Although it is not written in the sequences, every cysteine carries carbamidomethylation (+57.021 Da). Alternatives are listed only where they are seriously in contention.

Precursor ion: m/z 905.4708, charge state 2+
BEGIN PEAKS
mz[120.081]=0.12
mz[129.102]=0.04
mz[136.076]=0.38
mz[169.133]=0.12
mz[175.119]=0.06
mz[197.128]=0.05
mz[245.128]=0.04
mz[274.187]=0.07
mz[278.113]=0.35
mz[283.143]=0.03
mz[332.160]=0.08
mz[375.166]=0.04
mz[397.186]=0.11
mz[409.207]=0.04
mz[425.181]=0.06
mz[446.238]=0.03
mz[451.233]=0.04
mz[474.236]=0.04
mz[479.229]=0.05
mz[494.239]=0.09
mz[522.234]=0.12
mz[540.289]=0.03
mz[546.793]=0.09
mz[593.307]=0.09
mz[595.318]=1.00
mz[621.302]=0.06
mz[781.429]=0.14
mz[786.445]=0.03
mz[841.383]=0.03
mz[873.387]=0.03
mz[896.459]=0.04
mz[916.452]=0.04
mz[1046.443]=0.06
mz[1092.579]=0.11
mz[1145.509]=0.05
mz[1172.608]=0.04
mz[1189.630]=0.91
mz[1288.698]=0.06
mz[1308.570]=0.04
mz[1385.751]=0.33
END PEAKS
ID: GGYFPVPPVDQLHEVR
Conf.: 99%
Runners-up: none close
Mods: none
Chemical formula: C84H124N22O23
Monoisotopic mass: 1808.9210 Da
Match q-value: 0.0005
Precursor neutral mass: 1808.927 Da
Order not fixed by the main ion series: G1-Y3, P8-V9, Q11-L12, H13-E14
Labelled peaks:
| m/z | ion |
|---|---|
| 595.318 | y10++ |
| 1189.630 | y10+ |
| 136.076 | imm Y |
| 278.113 | b3+ |
| 1385.751 | y12+ |
| 781.429 | y6+ |
| 120.081 | imm F |
| 522.234 | b5+ |
| 169.133 | PV-CO internal |
| 1092.579 | y9+ |
| 397.186 | a4+ |
| 593.307 | a6+ |
| 494.239 | a5+ |
| 546.793 | y9++ |
| 274.187 | y2+ |
| 621.302 | b6+ |
| 425.181 | b4+ |
| 1288.698 | y11+ |
| 175.119 | y1+ |
| 197.128 | PV internal |
| 896.459 | y7+ |
| 245.128 | FP internal |
| 409.207 | PPVD internal |
| 1172.608 | y10-NH3+ |
| 540.289 | y4+ |

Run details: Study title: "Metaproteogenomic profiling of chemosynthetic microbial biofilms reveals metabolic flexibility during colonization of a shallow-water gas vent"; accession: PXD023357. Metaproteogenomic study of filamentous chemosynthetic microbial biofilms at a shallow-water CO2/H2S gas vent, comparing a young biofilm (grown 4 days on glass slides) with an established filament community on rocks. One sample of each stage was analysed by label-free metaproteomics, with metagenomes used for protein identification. Experimental condition: organism: microbial mat metagenome (Epsilon- and Gammaproteobacteria); material: filamentous microbial biofilm; setting: shallow-water marine gas vent, about 3 m depth; extract: total protein, Laemmli buffer and urea, in-gel trypsin digest; method: label-free nanoLC-MS/MS, C18, Q Exactive HF, data-dependent acquisition. Proteins were subjected to digestion with trypsin.